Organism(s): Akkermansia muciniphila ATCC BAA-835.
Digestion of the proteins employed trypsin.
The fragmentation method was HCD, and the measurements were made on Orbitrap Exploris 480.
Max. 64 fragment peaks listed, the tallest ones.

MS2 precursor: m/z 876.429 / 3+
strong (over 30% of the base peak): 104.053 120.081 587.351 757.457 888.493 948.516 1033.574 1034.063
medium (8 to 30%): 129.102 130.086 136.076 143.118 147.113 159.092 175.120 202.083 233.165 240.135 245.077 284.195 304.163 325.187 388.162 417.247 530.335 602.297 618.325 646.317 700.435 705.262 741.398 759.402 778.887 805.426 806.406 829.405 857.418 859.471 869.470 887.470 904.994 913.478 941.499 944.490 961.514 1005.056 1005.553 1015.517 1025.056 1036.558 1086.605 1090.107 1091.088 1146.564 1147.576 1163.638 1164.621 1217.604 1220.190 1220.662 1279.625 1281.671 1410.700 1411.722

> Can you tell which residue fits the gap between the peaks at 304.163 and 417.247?
A residue mass of 113.084, that of leucine or isoleucine (L/I), matches the observed gap of 113.084.

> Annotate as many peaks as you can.
175.120 [y1], 304.163 [y2], 417.247 [y3], 530.335 [y4], 587.351 [y5], 700.435 [y6], 757.457 [y7], 888.493 [y8], 1164.621 [y10], 1279.625 [y11], 1410.700 [y12], 646.317 [b7], 759.402 [b8], 887.470 [b10], 944.490 [b11], 1015.517 [b12], 1146.564 [b13], 1217.604 [b14], 1147.576 [y10-NH3], 741.398 [b8-H2O], 618.325 [a7], 859.471 [a10], 245.077 [int DE], 104.053 [imm. M], 120.081 [imm. F]

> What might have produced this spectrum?
FGAEAGLLGAGAMAMDEFMGLGILER [almost certain, 99%]

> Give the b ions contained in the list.
b7, b8, b10, b11, b12, b13 and b14.

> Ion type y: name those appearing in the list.
y1, y2, y3, y4, y5, y6, y7, y8, y10, y11 and y12.

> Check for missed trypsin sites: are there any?
Count: 0.

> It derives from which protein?
ROK family protein (Amuc_1094, B2UR35), residues 296 to 321.